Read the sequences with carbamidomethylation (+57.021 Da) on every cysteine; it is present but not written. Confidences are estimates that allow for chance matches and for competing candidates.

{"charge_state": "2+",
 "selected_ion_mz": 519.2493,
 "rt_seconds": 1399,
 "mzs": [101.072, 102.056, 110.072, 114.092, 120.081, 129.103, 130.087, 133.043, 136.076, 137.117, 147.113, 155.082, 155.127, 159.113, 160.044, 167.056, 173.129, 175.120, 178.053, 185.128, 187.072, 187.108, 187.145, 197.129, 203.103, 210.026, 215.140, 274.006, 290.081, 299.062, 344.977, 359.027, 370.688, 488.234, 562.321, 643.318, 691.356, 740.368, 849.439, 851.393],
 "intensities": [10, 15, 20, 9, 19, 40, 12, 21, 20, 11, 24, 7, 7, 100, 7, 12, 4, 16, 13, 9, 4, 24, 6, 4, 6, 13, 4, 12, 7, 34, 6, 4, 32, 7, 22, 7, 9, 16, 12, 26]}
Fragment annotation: 147.113 is y1, 562.321 is y6, 691.356 is y7, 851.393 is y8, 187.108 is b2, 129.103 is y1-H2O, 130.087 is y1-NH3, 159.113 is a2, 102.056 is immonium E, 133.043 is immonium C(cam)
Shortlist:
* SVCEGSSALK (90%)
Mass error: -1.8 ppm
Explained intensity: 47%
Cleavages seen: 4 of 9
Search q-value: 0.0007

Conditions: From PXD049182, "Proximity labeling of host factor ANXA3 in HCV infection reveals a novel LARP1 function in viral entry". The digesting enzyme was trypsin. Instrument: Q Exactive (fragmentation by HCD).